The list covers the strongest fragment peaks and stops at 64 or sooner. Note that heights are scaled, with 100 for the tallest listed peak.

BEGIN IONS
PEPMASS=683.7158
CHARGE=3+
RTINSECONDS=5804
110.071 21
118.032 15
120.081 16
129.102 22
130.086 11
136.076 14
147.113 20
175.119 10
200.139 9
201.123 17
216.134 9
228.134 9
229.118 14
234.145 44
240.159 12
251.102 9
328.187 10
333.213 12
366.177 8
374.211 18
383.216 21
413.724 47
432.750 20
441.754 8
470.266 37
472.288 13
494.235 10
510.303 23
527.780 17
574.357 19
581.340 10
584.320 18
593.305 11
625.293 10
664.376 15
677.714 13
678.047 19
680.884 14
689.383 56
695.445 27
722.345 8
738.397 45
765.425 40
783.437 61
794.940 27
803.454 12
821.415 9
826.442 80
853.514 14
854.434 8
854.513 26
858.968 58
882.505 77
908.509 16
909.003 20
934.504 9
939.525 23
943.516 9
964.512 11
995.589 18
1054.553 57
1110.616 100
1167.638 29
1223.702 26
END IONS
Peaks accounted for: -
Leading candidate: unassigned
Measured neutral mass: 2048.126 Da

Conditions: The sample material stems from Saccharomyces cerevisiae. Digestion enzyme: trypsin. MS/MS acquired on Orbitrap Fusion Lumos.